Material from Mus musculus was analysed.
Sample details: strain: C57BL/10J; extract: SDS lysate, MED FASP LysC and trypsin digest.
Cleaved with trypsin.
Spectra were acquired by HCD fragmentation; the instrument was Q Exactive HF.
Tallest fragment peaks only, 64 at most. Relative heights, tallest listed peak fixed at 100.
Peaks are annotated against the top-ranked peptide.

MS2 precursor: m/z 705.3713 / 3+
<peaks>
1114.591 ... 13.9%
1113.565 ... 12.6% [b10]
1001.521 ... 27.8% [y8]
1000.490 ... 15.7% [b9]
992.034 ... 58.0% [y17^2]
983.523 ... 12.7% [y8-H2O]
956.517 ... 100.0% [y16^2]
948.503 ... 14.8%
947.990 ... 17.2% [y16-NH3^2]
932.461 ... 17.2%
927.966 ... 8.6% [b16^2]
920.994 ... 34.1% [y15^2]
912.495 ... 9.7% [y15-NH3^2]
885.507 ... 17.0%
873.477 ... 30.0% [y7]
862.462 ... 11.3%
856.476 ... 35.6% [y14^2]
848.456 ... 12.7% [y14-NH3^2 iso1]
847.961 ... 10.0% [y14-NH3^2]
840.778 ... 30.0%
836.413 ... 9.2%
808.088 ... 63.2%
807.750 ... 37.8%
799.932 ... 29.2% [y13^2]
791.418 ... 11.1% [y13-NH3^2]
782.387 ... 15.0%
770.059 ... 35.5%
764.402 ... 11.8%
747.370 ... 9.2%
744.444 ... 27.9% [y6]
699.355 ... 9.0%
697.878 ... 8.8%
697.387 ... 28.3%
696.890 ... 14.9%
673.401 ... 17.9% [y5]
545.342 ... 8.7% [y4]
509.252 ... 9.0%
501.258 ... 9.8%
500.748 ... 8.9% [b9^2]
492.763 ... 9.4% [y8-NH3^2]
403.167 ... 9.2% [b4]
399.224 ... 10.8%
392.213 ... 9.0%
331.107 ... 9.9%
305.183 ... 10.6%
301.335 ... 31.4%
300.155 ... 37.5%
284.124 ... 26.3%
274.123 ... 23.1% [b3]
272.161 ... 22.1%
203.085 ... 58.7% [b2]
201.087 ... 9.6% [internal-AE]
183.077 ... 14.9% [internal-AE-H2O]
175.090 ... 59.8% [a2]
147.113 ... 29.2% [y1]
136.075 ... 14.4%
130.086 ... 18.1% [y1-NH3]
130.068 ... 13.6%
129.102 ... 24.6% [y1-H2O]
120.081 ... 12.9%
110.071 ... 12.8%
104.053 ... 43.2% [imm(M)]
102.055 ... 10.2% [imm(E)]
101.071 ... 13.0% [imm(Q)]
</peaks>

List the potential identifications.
{"MAAELARQELQEAQERLK": "secure"}

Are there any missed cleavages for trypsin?
n = 2; after R7 and R16.